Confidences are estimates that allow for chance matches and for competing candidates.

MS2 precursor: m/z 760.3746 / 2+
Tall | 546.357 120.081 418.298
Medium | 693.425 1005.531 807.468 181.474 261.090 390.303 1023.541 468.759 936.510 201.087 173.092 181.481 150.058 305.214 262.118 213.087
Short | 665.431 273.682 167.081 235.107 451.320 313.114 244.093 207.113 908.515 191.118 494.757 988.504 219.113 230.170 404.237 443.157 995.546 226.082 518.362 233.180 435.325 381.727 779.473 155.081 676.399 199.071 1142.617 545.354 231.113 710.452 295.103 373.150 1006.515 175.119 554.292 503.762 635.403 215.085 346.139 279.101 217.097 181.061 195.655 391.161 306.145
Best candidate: [+304.2071]-IQFNESFAEM - confident, 99%
Mods: a TMTpro tag on the N-terminus
Molecular formula: C62[13C]7H103N13[15N]2O21S
Monoisotopic mass: 1518.7349 Da
Backbone bonds with an ion: 8 of 9
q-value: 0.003
Protein: Cytochrome c oxidase subunit 4 isoform 1, mitochondrial (Cox4i1, P19783)
Residues: 84-93
Organism: Mus musculus
Stretches of unproven order: F7-A8
Peak assignments: F immonium = 120.081, y1 = 150.058, int. AE-CO = 173.092, int. FA-CO = 191.118, int. AE = 201.087, int. SF-CO = 207.113, int. SF-H2O = 217.097, int. FA = 219.113, int. NE-H2O = 226.082, int. SF = 235.107, int. NE = 244.093, y2-H2O = 261.090, int. FN = 262.118, y2 = 279.101, intact tag = 305.214, int. SFA = 306.145, int. FNE-H2O = 373.150, a1 = 390.303, int. FNE = 391.161, b1 = 418.298, a2 = 518.362, b2 = 546.357, a3 = 665.431, b3-NH3 = 676.399, b3 = 693.425, a4 = 779.473, b4 = 807.468, a5 = 908.515, b5 = 936.510, a6 = 995.546, b6-H2O = 1005.531, b6-NH3 = 1006.515, b6 = 1023.541

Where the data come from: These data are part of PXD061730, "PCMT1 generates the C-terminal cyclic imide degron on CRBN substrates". Organisms in this study: Homo sapiens and Mus musculus. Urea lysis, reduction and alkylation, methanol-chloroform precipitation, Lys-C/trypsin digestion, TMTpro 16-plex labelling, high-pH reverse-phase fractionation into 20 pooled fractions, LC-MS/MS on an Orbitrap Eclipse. Digestion of the proteins employed trypsin. Acquisition details: instrument Orbitrap Eclipse, fragmentation HCD.